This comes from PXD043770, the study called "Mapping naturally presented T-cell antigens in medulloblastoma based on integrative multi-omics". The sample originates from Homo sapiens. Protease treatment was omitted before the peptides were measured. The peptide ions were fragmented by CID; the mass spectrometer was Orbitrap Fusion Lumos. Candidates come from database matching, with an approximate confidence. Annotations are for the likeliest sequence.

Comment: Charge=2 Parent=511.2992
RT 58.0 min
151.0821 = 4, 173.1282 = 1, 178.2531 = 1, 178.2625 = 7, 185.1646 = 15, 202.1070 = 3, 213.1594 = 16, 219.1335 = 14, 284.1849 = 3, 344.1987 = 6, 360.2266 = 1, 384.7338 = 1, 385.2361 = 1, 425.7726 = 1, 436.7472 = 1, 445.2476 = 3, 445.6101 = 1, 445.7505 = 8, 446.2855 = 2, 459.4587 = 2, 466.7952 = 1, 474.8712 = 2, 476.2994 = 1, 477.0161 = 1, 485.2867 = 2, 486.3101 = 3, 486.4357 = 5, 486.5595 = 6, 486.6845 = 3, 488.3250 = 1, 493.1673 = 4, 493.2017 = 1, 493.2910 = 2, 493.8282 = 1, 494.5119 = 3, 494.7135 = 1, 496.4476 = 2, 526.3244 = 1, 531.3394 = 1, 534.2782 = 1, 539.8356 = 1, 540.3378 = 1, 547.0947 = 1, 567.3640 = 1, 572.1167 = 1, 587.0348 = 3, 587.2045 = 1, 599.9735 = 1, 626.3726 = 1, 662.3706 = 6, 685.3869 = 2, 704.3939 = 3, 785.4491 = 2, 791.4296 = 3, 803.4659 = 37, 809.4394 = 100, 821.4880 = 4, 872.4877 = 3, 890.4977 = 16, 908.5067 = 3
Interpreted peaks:
a2 185.1646
b2 213.1594
y2 219.1335
b3 360.2266
b8-H2O²⁺ 436.7472
b8²⁺ 445.7505
b4 488.3250
y5 534.2782
y6 662.3706
b6 704.3939
b7-H2O 785.4491
y7-H2O 791.4296
b7 803.4659
y7 809.4394
b8-H2O 872.4877
b8 890.4977
y8 908.5067
Interpretation: IVFKDTVSI
P(correct): 99%
PTMs: none
Formula: C48H80N10O14
Calculated mass: 1020.5855 Da
Precursor error: -1.7 ppm
Organism: Homo sapiens
Measured neutral mass: 1020.584 Da